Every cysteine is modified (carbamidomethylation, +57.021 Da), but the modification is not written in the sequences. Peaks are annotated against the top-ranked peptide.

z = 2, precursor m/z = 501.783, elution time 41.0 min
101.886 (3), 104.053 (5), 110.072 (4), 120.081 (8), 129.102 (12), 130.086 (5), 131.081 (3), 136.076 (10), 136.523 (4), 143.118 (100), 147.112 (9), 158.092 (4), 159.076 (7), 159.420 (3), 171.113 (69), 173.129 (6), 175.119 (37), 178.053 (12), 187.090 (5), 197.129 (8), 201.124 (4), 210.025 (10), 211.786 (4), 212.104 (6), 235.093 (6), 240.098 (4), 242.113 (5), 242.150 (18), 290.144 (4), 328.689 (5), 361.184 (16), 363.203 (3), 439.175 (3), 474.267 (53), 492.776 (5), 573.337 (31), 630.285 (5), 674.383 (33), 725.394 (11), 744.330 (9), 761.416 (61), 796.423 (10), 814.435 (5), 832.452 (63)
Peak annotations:
* 175.119 = y1 +R
* 290.144 = y2 +D
* 361.184 = y3 +A
* 474.267 = y4 +L
* 573.337 = y5 +V
* 674.383 = y6 +T
* 761.416 = y7 +S
* 832.452 = y8 +A
* 171.113 = b2 +GL
* 242.150 = b3 +A
* 158.092 = y1-NH3
* 328.689 = y6-H2O++
* 814.435 = y8-H2O
* 143.118 = a2
* 492.776 = prec-H2O++
* 131.081 = int. AS-CO
* 159.076 = int. AS
* 173.129 = int. TV-CO
* 201.124 = int. TV
Possible peptides: {"GLASTVLADR": "99%"}
Elemental formula: C42H75N13O15; Theoretical neutral mass: 1001.5506 Da; Intensity explained: 76%; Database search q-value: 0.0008; Specificity: one end was not made by the enzyme

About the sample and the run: Proteins were subjected to digestion with trypsin. Instrument used: Q Exactive. Fragmentation used: HCD.